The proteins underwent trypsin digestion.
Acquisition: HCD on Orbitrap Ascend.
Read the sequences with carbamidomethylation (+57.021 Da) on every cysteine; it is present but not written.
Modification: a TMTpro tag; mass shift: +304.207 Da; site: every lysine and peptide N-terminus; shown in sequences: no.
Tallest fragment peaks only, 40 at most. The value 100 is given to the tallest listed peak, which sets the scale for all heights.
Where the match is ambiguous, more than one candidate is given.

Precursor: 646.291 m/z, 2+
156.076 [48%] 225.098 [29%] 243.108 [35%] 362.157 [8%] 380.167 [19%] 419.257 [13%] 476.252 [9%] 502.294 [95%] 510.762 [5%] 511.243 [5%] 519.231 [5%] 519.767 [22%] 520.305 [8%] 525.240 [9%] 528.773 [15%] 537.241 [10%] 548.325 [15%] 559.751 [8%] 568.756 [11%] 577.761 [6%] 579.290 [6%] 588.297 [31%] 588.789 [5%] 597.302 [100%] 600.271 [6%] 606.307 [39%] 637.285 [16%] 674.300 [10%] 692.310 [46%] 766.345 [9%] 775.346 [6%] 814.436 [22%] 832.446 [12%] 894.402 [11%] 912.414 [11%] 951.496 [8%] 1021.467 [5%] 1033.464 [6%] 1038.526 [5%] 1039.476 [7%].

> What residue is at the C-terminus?
H, histidine.

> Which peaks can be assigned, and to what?
156.076 [y1], 225.098 [y2-H2O], 243.108 [y2], 362.157 [y3-H2O], 380.167 [y3], 419.257 [b1], 476.252 [b6-H3PO4^2], 502.294 [b2-H3PO4], 519.767 [b7-H3PO4^2], 525.240 [b6^2], 537.241 [internal PSQHS], 559.751 [b7-H2O^2], 568.756 [b7^2], 597.302 [precursor-H3PO4^2], 600.271 [b2], 637.285 [precursor-H2O^2], 674.300 [y6-H2O], 692.310 [y6], 766.345 [b4-H2O], 775.346 [y7-H3PO4], 814.436 [b5-H3PO4], 894.402 [b5-H2O], 912.414 [b5], 951.496 [b6-H3PO4], 1038.526 [b7-H3PO4]

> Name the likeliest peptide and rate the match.
NT(ph)PSQHSH
Confidence: very strong
Other candidates: none in contention